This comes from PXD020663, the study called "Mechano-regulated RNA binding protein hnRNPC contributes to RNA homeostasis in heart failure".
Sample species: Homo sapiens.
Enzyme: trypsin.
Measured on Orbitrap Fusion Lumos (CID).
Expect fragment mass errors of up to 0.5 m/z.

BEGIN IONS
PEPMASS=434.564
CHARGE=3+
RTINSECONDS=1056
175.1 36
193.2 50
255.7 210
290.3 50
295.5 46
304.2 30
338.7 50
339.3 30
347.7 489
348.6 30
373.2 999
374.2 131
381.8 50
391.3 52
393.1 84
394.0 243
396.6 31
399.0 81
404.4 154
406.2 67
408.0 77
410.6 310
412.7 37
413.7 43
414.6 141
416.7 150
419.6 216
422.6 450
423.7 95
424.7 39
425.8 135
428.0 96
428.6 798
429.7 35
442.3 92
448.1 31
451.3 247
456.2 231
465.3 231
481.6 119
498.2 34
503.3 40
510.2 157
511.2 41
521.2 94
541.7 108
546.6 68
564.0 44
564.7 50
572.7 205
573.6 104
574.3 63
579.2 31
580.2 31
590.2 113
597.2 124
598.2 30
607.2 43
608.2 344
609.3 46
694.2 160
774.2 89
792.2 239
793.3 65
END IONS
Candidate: (+304.21)-ESSPSHPTR - 99%
Elemental formula: C48[13C]7H89N15[15N]2O19 | Calculated monoisotopic mass: 1300.6696 Da | Matched intensity: 54% | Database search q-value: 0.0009 | From protein: Translation initiation factor eIF2B subunit epsilon (EIF2B5, Q13144) | Taxon: Homo sapiens
Assigned peaks: 175.1 y1, 373.2 y3, 510.2 y4, 255.7 y4++, 597.2 y5, 694.2 y6, 347.7 y6++, 391.3 y7++, 521.2 b2, 608.2 b3, 792.2 b5, 396.6 b5++, 465.3 b6++, 579.2 y5-H2O, 503.3 b2-H2O, 590.2 b3-H2O, 456.2 b6-H2O++, 406.2 a1, 428.6 precursor-H2O+++, 374.2 y3 iso1, 511.2 y4 iso1, 598.2 y5 iso1, 609.3 b3 iso1, 793.3 b5 iso1